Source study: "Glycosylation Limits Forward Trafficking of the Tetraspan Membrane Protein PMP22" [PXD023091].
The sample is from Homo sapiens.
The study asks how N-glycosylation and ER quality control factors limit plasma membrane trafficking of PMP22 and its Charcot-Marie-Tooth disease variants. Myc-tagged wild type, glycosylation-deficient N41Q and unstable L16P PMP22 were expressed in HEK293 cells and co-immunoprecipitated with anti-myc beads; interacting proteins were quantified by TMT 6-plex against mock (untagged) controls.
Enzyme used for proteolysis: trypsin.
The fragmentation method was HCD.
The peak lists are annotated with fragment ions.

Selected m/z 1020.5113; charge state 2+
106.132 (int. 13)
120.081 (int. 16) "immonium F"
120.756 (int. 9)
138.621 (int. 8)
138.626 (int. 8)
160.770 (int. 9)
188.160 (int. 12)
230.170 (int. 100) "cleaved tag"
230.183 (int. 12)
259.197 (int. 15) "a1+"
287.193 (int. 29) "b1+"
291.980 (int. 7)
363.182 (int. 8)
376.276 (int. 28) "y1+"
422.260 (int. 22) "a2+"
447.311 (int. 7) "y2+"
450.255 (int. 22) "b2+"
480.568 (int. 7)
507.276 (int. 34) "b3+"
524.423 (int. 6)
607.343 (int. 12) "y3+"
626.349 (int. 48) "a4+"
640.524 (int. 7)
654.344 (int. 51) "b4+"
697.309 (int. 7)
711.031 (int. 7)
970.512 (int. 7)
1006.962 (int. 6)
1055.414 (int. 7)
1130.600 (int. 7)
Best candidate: (tmt)-GYGFITFSDSEC(cam)AK(tmt) [0.99]
Modifications: a TMT 6/10/11-plex tag on the N-terminus, carbamidomethylation on C12 and a TMT 6/10/11-plex tag on K14 | Monoisotopic mass: 2039.0076 Da | Backbone bonds with an ion: 7 of 13 | Protein match: RNA-binding protein 39 (RBM39, Q14498) | Location: 292-305 | Species: Homo sapiens | Neutral mass: 2039.008 Da